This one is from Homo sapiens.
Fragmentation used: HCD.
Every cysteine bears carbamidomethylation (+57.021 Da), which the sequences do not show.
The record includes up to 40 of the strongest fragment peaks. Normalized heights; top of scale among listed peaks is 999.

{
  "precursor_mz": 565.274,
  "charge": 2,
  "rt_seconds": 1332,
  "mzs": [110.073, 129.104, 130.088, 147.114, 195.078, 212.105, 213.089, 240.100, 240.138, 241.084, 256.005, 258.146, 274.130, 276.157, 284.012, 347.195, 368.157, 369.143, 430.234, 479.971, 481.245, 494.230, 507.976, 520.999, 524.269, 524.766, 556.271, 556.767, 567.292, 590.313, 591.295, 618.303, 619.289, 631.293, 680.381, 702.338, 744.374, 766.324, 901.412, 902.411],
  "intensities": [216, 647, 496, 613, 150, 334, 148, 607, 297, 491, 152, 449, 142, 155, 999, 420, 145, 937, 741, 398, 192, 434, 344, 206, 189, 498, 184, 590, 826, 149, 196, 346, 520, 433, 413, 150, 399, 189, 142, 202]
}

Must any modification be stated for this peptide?
Yes, the following: oxidation on M6.

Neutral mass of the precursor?
Neutral mass: 1128.533 Da; formula: (m/z − 1.00728) × 2.

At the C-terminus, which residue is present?
Lysine (K)

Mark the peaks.
- 147.11: y1 +K
- 276.16: y2 +E
- 347.20: y3 +A
- 494.23: y4 +M[Oxidation]
- 631.29: y5 +H
- 744.37: y6 +L
- 129.10: y1-18
- 130.09: y1-17
- 258.15: y2-18
- 430.23: y4-64
- 567.29: y5-64
- 680.38: y6-64
- 240.10: b2-18
- 241.08: b2-17
- 368.16: b3-18
- 369.14: b3-17
- 481.25: b4-18
- 618.30: b5-18
- 619.29: b5-17
- 766.32: b6-17
- 556.27: parent-18(2+)
- 556.77: parent-17(2+)
- 110.07: H immonium

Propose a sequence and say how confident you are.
{"QEQLHM[Oxidation]AEK": "99%"}

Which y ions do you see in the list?
y1, y2, y3, y4, y5 and y6.

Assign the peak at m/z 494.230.
The identity of the m/z 494.230 peak is y4: the last 4 residues (MAEK), charge 1+.

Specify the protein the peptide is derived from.
Leucine zipper transcription factor-like protein 1 (LZTFL1, Q9NQ48), residues 251 to 259.